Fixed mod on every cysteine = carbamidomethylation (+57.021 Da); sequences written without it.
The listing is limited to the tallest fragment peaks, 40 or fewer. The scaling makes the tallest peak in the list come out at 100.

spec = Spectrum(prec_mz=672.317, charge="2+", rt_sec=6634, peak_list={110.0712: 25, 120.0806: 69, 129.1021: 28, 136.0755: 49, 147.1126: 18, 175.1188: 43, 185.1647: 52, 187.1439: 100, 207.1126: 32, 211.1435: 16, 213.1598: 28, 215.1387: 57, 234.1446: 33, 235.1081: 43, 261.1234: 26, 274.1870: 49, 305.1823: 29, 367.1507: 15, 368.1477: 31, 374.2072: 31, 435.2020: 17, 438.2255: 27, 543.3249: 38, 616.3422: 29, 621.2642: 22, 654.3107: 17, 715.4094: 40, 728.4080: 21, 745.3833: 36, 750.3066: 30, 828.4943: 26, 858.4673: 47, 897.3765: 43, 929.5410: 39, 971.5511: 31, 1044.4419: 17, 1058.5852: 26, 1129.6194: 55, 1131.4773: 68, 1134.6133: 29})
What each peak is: 120.0806 is Imm-F; 1131.4773 is y9; 185.1647 is a2; 897.3765 is y7; 175.1188 is y1; 750.3066 is y6; 213.1598 is b2; 621.2642 is y5; 435.2020 is y3; 1044.4419 is y8
Candidate peptides: {"VLSFFEADMER": "99%"}
Elemental formula: C60H90N14O19S | Matched intensity: 27% | Bond coverage: 7 of 10 | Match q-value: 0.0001 | Source protein: KIF-binding protein (Kifbp, Q6ZPU9) | Residues: 428-438 | Measured neutral mass: 1342.619 Da | Stretches of unproven order: V1-L2, A7-D8, M9-E10

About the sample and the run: In terms of species, the sample is from Mus musculus. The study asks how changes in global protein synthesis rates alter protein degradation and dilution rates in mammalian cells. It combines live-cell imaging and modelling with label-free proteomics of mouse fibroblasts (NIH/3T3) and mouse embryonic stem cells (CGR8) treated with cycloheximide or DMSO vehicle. Digestion of the proteins employed trypsin. The fragmentation method was HCD, and the measurements were made on Orbitrap Exploris 480.